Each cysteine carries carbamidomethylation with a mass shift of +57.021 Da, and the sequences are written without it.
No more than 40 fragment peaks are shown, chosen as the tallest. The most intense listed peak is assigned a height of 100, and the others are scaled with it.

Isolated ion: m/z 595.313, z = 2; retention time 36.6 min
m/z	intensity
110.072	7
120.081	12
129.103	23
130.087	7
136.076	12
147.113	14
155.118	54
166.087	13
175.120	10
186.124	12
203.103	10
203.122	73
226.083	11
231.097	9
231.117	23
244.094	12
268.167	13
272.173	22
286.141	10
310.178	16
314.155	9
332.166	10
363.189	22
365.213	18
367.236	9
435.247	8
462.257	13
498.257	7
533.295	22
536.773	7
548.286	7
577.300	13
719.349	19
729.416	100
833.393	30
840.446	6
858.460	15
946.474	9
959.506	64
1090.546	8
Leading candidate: VMTEPVAVSEK
Posterior probability: 99%
Monoisotopic mass: 1188.6060 Da; Share of listed intensity explained: 63%; Bond coverage: 8 of 10; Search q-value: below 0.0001; Protein match: Microtubule-associated protein (MAP2, A0A6J2CJF9); Location: 598-608; Species: Zalophus californianus; Observed mass: 1188.611 Da
Peaks accounted for:
110.072	7	unknown
120.081	12	unknown
129.103	23	y1-H2O
130.087	7	y1-NH3
136.076	12	unknown
147.113	14	y1
155.118	54	unknown
166.087	13	unknown
175.120	10	unknown
186.124	12	unknown
203.103	10	internal-TE-CO
203.122	73	a2
226.083	11	unknown
231.097	9	internal-TE
231.117	23	b2
244.094	12	unknown
268.167	13	internal-PVA
272.173	22	unknown
286.141	10	unknown
310.178	16	unknown
314.155	9	b3-H2O
332.166	10	b3
363.189	22	y3
365.213	18	y7++
367.236	9	internal-PVAV
435.247	8	unknown
462.257	13	y4
498.257	7	unknown
533.295	22	y5
536.773	7	y10-H2O++
548.286	7	unknown
577.300	13	unknown
719.349	19	unknown
729.416	100	y7
833.393	30	unknown
840.446	6	y8-H2O
858.460	15	y8
946.474	9	unknown
959.506	64	y9
1090.546	8	y10
Likely co-fragmented peptide: ENINGNFEPR (2+), giving 175.12 y1; 244.09 b2; 272.17 y2; 548.29 y4; 719.35 y6; 833.39 y7; 946.47 y8

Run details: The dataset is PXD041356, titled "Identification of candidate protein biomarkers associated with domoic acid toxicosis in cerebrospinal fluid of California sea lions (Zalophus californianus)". The sample was sourced from Zalophus californianus. Proteomics of cerebrospinal fluid from stranded California sea lions to find candidate biomarkers of domoic acid toxicosis. Animals were grouped as acute toxicosis (n=8), chronic toxicosis (n=19) or no toxicosis (n=13), with 40 post-mortem CSF samples analysed label-free. Experimental condition: material: cerebrospinal fluid; setting: stranded animals in rehabilitation, collected post-mortem. The protease here was trypsin. Spectra from Orbitrap Fusion Lumos.